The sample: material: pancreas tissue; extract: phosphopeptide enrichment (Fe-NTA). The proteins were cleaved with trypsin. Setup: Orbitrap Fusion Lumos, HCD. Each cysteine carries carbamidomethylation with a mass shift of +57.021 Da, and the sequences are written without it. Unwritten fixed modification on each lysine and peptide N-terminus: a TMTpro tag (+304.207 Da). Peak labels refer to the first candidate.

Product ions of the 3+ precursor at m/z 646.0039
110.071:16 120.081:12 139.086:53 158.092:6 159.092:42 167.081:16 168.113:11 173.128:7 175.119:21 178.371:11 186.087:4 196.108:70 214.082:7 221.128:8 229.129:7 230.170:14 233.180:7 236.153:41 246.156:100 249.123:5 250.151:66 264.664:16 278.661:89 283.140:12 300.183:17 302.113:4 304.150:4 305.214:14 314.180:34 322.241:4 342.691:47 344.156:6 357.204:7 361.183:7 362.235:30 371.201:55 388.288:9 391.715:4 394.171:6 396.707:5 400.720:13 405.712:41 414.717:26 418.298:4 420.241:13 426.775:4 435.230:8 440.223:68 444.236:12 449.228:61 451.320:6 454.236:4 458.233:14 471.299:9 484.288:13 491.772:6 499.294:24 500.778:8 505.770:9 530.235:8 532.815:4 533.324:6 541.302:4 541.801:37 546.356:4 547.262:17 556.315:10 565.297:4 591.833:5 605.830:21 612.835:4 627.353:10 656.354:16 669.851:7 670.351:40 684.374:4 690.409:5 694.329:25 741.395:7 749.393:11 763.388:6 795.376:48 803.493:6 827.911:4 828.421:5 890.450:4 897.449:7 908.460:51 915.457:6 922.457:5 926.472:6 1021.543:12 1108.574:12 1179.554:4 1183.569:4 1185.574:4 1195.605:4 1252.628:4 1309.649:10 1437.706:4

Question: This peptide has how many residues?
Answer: It has 16 residues.

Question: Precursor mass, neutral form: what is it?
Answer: By the relation M = (m/z − 1.00728) × 3, M is 1934.990 Da.

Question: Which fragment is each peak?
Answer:
| m/z | ion |
|---|---|
| 175.119 | y(1)+ +R |
| 246.156 | y(2)+ +A |
| 361.183 | y(3)+ +D |
| 547.262 | y(4)+ +W |
| 694.329 | y(5)+ +F |
| 795.376 | y(6)+ +T |
| 908.460 | y(7)+ +L |
| 1021.543 | y(8)+ +I |
| 1108.574 | y(9)+ +S |
| 1195.605 | y(10)+ +S |
| 1252.628 | y(11)+ +G |
| 1309.649 | y(12)+ +G |
| 1437.706 | y(14)+ +GA |
| 362.235 | b(1)+ +G |
| 499.294 | b(2)+ +H |
| 250.151 | b(2)++ |
| 556.315 | b(3)+ +G |
| 278.661 | b(3)++ |
| 627.353 | b(4)+ +A |
| 314.180 | b(4)++ |
| 684.374 | b(5)+ +G |
| 342.691 | b(5)++ |
| 741.395 | b(6)+ +G |
| 371.201 | b(6)++ |
| 828.421 | b(7)+ +S |
| 414.717 | b(7)++ |
| 915.457 | b(8)+ +S |
| 458.233 | b(8)++ |
| 158.092 | y(1)-NH3+ |
| 229.129 | y(2)-NH3+ |
| 344.156 | y(3)-NH3+ |
| 530.235 | y(4)-NH3+ |
| 890.450 | y(7)-H2O+ |
| 405.712 | b(7)-H2O++ |
| 897.449 | b(8)-H2O+ |
| 449.228 | b(8)-H2O++ |
| 505.770 | b(9)-H2O++ |
| 612.835 | b(11)-H2O++ |
| 471.299 | a(2)+ |
| 186.087 | GAG internal |
| 221.128 | TF-CO internal |
| 249.123 | TF internal |
| 302.113 | WD internal |
| 110.071 | imm. H |
| 120.081 | imm. F |
| 159.092 | imm. W |
| 305.214 | cleaved tag |

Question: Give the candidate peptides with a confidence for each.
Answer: GHGAGGSSILTFWDAR - firm, 99%

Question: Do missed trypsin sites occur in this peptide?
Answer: None present.